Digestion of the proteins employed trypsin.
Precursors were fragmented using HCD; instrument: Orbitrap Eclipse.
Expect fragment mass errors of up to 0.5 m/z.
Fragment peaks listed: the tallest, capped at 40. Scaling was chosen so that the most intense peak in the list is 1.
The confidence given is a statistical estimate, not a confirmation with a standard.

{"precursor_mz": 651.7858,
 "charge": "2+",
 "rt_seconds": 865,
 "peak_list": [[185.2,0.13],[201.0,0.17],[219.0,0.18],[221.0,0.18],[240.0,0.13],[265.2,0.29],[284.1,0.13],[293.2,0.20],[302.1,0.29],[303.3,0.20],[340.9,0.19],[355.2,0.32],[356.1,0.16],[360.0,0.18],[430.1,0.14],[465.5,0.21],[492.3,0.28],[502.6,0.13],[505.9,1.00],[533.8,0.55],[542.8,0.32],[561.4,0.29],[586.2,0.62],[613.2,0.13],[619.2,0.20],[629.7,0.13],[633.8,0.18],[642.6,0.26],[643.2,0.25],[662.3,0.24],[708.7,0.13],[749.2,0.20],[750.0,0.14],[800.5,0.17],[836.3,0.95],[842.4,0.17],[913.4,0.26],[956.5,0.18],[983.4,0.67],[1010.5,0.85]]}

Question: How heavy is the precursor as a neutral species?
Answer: Result 1301.557 Da; calc: (m/z − 1.00728) × 2.

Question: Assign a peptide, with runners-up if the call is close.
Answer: MSTFSSEDDRK
Match probability: 99%
Alternative assignments: n/a

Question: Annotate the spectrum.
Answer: 836.3 is y7, 983.4 is y8, 586.2 is y10^2, 542.8 is y9^2, 302.1 is b3-H2O, 492.3 is y8^2, 642.6 is p-H2O^2, 662.3 is y5, 303.3 is y2, 749.2 is y6, 219.0 is b2, 201.0 is b2-H2O

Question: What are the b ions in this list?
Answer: b2.

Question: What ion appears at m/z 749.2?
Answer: Identity of m/z 749.2: y6 - the last 6 residues (SEDDRK), charge 1+.

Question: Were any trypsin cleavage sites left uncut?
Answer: Count: 1. Location: after R10.

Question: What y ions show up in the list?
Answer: y2, y5, y6, y7, y8, y9 and y10.